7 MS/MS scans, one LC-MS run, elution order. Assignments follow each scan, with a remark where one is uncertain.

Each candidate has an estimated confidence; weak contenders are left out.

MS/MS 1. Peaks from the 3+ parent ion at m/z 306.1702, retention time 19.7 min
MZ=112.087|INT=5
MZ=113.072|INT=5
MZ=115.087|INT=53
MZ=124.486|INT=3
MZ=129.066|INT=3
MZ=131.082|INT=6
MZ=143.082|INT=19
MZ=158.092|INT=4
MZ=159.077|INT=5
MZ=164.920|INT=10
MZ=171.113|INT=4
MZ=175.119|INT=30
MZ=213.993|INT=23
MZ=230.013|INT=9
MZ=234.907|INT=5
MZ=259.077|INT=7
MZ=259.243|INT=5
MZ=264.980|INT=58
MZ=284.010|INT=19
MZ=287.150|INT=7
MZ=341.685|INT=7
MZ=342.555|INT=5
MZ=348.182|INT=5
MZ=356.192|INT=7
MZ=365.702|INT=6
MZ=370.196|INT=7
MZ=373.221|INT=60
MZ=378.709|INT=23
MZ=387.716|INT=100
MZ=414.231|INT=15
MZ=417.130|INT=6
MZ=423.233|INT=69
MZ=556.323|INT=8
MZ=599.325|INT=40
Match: AAGTSRPTR
Reliability: 0.95
Other contenders: -
Monoisotopic mass: 915.4886 Da | Protein match: Pro-interleukin-16 (IL16, Q14005) | Organism: Homo sapiens | Neutral mass: 915.489 Da
Identified fragments:
mz,ion
175.119,y1+
373.221,y3+
387.716,y7++
423.233,y8++
143.082,b2+
158.092,y1-NH3+
356.192,y3-NH3+
599.325,y5-NH3+
378.709,y7-H2O++
414.231,y8-H2O++
115.087,a2+
129.066,int AG
131.082,int GT-CO
159.077,int GT
112.087,immonium R-NH3

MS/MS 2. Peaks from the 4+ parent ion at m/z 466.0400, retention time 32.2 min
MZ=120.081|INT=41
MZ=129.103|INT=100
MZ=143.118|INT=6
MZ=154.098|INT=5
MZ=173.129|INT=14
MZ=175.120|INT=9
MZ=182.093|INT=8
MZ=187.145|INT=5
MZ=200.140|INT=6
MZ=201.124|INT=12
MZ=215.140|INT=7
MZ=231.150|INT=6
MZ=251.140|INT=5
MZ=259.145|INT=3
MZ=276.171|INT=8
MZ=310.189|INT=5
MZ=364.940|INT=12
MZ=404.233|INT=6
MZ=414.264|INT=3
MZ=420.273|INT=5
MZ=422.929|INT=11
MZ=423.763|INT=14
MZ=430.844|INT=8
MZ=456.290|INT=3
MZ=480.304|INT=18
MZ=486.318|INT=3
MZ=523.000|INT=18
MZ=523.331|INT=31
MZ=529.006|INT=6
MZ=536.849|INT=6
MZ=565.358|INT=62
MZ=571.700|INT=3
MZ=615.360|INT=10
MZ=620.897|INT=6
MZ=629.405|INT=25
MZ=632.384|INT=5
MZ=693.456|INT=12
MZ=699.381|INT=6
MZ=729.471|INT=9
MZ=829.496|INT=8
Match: FKQ(+0.98)AKKGLLTLTVRTR
Reliability: 0.85
Other contenders: FKQAKKGLLTLTVRTR as its M+1 isotope, probability 0.15
Monoisotopic mass: 1860.1309 Da | Protein match: Pro-interleukin-16 (IL16, Q14005) | Organism: Homo sapiens | Neutral mass: 1860.131 Da
Identified fragments, assuming the first:
mz,ion
175.120,y1+
632.384,y5+
423.763,y7++
480.304,y8++
536.849,y9++
565.358,y10++
629.405,y11++
693.456,y12++
486.318,y13+++
276.171,b2+
414.264,y3-H2O+
615.360,y5-NH3+
829.496,y7-NH3+
620.897,y11-NH3++
259.145,b2-NH3+
173.129,int TV-CO
187.145,int LT-CO
200.140,int AK
201.124,int TV
215.140,int LT
120.081,immonium F

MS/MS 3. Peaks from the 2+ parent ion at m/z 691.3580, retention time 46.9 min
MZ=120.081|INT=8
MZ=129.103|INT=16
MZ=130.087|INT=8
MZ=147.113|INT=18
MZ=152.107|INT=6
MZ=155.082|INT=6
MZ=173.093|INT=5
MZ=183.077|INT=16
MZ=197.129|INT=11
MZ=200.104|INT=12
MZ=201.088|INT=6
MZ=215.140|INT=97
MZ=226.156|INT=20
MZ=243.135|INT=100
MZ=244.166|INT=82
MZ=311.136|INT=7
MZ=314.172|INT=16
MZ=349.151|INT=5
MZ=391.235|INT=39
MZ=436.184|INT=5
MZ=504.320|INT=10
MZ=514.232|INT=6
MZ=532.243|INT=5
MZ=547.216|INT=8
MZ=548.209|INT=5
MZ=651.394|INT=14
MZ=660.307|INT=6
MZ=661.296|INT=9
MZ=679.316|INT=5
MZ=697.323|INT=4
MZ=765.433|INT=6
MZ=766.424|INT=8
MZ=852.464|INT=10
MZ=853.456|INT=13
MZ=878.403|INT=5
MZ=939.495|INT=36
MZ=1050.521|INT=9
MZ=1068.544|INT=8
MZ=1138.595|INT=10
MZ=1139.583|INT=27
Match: LEAQ(+0.98)SSNFLFPK
Reliability: 0.95
Other contenders: -
Monoisotopic mass: 1380.6925 Da | Protein match: Pro-interleukin-16 (IL16, Q14005) | Organism: Homo sapiens | Neutral mass: 1380.701 Da
Identified fragments:
mz,ion
147.113,y1+
244.166,y2+
391.235,y3+
504.320,y4+
651.394,y5+
765.433,y6+
852.464,y7+
939.495,y8+
1068.544,y9+
1139.583,y10+
243.135,b2+
314.172,b3+
129.103,y1-H2O+
130.087,y1-NH3+
226.156,y2-H2O+
1050.521,y9-H2O+
215.140,a2+
173.093,int EA-CO
183.077,int EA-H2O
201.088,int EA
349.151,int SNF
436.184,int SSNF
120.081,immonium F

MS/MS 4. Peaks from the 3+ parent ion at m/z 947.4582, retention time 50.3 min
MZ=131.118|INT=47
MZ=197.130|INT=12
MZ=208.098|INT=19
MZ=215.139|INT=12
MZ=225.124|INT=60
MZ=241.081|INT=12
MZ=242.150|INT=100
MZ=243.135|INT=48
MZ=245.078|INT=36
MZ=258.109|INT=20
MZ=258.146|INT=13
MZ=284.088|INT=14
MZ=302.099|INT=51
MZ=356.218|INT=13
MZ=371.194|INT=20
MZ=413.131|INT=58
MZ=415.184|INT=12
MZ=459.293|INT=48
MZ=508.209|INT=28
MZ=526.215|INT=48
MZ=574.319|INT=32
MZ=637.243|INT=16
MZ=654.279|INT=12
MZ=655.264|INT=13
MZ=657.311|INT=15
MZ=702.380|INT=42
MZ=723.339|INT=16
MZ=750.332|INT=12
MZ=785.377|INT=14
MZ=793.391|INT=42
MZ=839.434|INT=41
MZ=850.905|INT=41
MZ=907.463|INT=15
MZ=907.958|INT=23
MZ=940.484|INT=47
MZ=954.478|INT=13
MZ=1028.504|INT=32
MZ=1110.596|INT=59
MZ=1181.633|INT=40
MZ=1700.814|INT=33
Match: LQEGDEILELN(+0.98)GESMAGLTHQDALQK
Reliability: 0.90
Other contenders: -
Monoisotopic mass: 2839.3546 Da | Protein match: Pro-interleukin-16 (IL16, Q14005) | Organism: Homo sapiens | Neutral mass: 2839.353 Da
Identified fragments:
mz,ion
459.293,y4+
574.319,y5+
702.380,y6+
839.434,y7+
940.484,y8+
1110.596,y10+
1181.633,y11+
793.391,y15++
1700.814,y16+
850.905,y16++
1028.504,y19++
242.150,b2+
371.194,b3+
785.377,b7+
258.146,y2-NH3+
225.124,b2-NH3+
526.215,b5-NH3+
654.279,b6-H2O+
655.264,b6-NH3+
197.130,int LT-H2O
215.139,int LT
243.135,int EI
245.078,int DE
258.109,int QE
284.088,int EGD-H2O
302.099,int EGD
356.218,int EIL
415.184,int GDEI

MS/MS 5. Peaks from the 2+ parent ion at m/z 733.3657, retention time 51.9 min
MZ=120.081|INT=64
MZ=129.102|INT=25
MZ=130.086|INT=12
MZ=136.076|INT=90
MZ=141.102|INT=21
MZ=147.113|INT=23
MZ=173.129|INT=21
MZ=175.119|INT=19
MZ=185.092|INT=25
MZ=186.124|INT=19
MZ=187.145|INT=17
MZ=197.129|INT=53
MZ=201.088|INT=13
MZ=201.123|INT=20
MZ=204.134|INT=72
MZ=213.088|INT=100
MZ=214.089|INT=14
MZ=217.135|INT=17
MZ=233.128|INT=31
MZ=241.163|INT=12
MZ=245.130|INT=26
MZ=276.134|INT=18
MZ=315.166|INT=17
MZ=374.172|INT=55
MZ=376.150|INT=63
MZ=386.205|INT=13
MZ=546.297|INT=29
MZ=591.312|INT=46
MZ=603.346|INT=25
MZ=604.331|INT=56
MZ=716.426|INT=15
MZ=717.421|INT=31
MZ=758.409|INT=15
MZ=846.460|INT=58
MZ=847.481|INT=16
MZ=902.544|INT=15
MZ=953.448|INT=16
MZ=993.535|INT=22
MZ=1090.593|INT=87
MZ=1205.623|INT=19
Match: YPDPFEISLAQ(+0.98)GK
Reliability: 0.99
Other contenders: -
Monoisotopic mass: 1464.7137 Da | Protein match: Pro-interleukin-16 (IL16, Q14005) | Organism: Homo sapiens | Neutral mass: 1464.717 Da
Identified fragments:
mz,ion
147.113,y1+
204.134,y2+
604.331,y6+
717.421,y7+
846.460,y8+
993.535,y9+
1090.593,y10+
1205.623,y11+
376.150,b3+
129.102,y1-H2O+
130.086,y1-NH3+
186.124,y2-H2O+
315.166,y3-H2O+
386.205,y4-H2O+
233.128,a2+
173.129,int IS-CO
185.092,int PD-CO
201.088,int AQ(+0.98)
201.123,int IS
213.088,int PD
217.135,int PF-CO
245.130,int PF
374.172,int PFE
120.081,immonium F
136.076,immonium Y
214.089,int PD iso1

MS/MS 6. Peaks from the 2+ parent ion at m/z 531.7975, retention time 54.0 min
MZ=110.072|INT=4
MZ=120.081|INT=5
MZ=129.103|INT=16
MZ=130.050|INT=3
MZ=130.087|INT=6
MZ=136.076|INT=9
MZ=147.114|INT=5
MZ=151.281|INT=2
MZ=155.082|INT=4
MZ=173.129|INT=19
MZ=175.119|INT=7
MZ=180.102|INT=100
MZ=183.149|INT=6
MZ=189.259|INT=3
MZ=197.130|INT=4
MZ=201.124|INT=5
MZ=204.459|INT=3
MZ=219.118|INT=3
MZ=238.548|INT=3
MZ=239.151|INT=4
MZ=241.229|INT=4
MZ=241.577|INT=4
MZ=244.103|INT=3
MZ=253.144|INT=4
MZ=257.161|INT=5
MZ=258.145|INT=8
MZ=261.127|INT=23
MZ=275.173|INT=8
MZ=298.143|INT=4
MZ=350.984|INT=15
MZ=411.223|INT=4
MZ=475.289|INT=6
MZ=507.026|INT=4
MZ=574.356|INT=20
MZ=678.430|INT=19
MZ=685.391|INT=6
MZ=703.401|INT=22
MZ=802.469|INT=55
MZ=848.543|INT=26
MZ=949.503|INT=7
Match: IM(+15.99)VEVSLQK
Reliability: 0.99
Other contenders: -
Monoisotopic mass: 1061.5791 Da | Protein match: Pro-interleukin-16 (IL16, Q14005) | Organism: Homo sapiens | Neutral mass: 1061.580 Da
Identified fragments:
mz,ion
147.114,y1+
275.173,y2+
475.289,y4+
574.356,y5+
703.401,y6+
802.469,y7+
949.503,y8+
261.127,b2+
129.103,y1-H2O+
130.087,y1-NH3+
257.161,y2-H2O+
258.145,y2-NH3+
685.391,y6-H2O+
197.130,b2-CH4SO+

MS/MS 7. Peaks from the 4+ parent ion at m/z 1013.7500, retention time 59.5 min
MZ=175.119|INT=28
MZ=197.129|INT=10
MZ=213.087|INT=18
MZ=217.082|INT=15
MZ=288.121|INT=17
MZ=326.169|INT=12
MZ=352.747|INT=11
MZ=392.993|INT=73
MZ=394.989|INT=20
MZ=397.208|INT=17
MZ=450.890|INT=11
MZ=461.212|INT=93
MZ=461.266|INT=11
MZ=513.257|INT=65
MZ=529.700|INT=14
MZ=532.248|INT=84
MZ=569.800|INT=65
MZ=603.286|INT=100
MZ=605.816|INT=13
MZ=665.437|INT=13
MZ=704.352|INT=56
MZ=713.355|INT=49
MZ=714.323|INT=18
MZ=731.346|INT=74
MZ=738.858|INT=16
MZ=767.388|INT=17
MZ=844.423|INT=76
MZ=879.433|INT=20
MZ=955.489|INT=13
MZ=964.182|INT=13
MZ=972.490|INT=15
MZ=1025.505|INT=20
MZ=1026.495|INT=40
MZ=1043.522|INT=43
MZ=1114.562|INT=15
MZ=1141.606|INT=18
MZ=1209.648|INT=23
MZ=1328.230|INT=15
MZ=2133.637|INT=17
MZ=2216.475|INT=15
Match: (+42.01)-EGIFHSSVQLADTSEAGPSSVPDLALASEAAQLQAAGNDR
Reliability: 0.60
Other contenders: -
Neutral mass: 4050.971 Da
Identified fragments:
mz,ion
175.119,y1+
461.212,y4+
532.248,y5+
603.286,y6+
731.346,y7+
844.423,y8+
972.490,y9+
1043.522,y10+
1114.562,y11+
714.323,y7-NH3+
1025.505,y10-H2O+
1026.495,y10-NH3+
513.257,y10-H2O++
197.129,int VP
213.087,int PD
217.082,int DT
288.121,int ADT
326.169,int PDL
397.208,int PDLA

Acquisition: Source species: Homo sapiens. The enzyme used for digestion was trypsin. Fragmentation used: HCD.